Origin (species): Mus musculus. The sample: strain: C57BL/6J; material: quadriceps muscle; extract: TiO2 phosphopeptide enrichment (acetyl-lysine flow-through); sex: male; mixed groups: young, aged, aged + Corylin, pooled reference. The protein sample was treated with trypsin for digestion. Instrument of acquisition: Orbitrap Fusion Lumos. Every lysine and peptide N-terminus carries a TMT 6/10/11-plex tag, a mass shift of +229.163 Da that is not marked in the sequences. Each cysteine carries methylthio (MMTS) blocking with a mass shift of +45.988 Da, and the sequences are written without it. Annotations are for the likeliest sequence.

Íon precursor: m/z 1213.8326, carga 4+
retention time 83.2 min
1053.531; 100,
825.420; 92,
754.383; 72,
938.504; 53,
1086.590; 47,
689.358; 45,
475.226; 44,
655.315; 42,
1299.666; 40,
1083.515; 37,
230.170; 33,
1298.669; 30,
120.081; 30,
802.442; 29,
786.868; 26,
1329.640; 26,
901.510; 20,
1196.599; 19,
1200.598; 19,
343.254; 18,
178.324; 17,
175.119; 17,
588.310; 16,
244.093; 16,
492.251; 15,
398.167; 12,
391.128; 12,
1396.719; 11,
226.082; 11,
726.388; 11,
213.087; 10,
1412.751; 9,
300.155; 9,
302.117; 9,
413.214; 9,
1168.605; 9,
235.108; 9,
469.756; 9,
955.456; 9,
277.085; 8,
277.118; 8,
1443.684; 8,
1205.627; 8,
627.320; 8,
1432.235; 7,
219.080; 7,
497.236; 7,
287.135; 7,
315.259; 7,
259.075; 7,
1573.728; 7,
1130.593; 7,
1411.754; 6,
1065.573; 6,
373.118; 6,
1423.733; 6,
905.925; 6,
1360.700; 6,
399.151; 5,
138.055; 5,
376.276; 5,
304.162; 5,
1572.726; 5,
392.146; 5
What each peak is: 175.12: y1 +R, 304.16: y2 +E, 475.23: y4 +GN, 588.31: y5 +I, 689.36: y6 +T, 802.44: y7 +I, 901.51: y8 +V, 1086.59: y10 +GQ, 1298.67: y12 +PD, 1411.75: y13 +L, 343.25: b1 +L, 492.25: b2 +C, 655.32: b3 +Y, 754.38: b4 +V, 825.42: b5 +A, 938.50: b6 +L, 1053.53: b7 +D, 1200.60: b8 +F, 1329.64: b9 +E, 1443.68: b10 +N, 1572.73: b11 +E, 287.14: y2-NH3, 1065.57: y17-H3PO4(2+), 1360.70: y23-H3PO4(2+), 315.26: a1, 627.32: a3, 726.39: a4, 213.09: int(PD), 219.08: int(M(ox)A), 226.08: int(EN-H2O), 244.09: int(EN), 259.08: int(EM(ox)-H2O), 277.09: int(EM(ox)), 277.12: int(FE), 300.16: int(ALD), 373.12: int(NEM(ox)-H2O), 391.13: int(NEM(ox)), 392.15: int(DFE), 398.17: int(PDGQ), 497.24: int(PDGQV), 120.08: immonium F, 230.17: whole tag, 1299.67: y12 M+1, 1412.75: y13 M+1, 1573.73: b11 M+1
Peptide call: LCYVALDFENEM(ox)ATAASSSSLEKS(ph)YELPDGQVITIGNER via the M+1 peak
Est. probability: 0.45
Other possibilities: LCYVALDFENEM(ox)ATAASS(ph)SSLEKSYELPDGQVITIGNER via the M+1 peak 0.10; LCYVALDFENEM(ox)ATAASSS(ph)SLEKSYELPDGQVITIGNER via the M+1 peak 0.10; LCYVALDFENEM(ox)ATAASSSS(ph)LEKSYELPDGQVITIGNER via the M+1 peak 0.10
Localization is not certain.